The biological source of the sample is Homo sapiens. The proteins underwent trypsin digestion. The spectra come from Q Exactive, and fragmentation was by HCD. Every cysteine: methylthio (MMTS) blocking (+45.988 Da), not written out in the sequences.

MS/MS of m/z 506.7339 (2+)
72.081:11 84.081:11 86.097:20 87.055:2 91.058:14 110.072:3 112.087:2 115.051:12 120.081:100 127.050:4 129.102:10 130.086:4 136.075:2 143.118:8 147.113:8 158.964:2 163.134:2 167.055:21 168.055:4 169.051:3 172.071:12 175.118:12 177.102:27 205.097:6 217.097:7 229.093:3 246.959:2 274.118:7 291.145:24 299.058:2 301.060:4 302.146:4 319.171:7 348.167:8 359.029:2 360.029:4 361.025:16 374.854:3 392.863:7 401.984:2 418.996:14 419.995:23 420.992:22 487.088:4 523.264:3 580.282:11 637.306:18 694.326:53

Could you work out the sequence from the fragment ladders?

With a charge of 2+, the precursor at m/z 506.7339 amounts to 1011.453 Da as a neutral molecule.

y series | from C-terminus | start H2O + H+ (19.018):
y1 175.118: +156.100 = R
y3 319.171: +144.053 = perhaps G + S (order unknown)
y5 523.264: +204.093 = perhaps F + G (order unknown)
y6 580.282: +57.018 = G
y7 637.306: +57.024 = G
y8 694.326: +57.020 = G
What remains between the final y ion and the whole peptide (MH+)? 318.13 = an open gap

b series read N-terminus first; origin at a proton (1.007):
b? 115.051: +114.044 = a mass that would fit N, or G + G
b? 172.071: +57.020 = G

Across the two ladders, b 172.071 to the complement of y 694.326: 147.07 = F

Together the steps give <gap 114.044>GFGGG<gap 204.093><gap 144.053>R, with each open stretch written as its mass.

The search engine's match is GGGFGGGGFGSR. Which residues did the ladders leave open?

114.044: GG, 114.043 by calculation
204.093: GF, 204.090 by calculation
144.053: GS, 144.053 by calculation
The peptide's calculated mass is 1011.452 Da.

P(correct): 0.99
Interpreted peaks: 87.06 is a2; 112.09 is immonium R-NH3; 115.05 is b2; 120.08 is immonium F; 172.07 is b3; 175.12 is y1; 177.10 is int GF-CO; 205.10 is int GF; 229.09 is int GGGG; 302.15 is y3-NH3; 319.17 is y3; 523.26 is y5; 580.28 is y6; 637.31 is y7; 694.33 is y8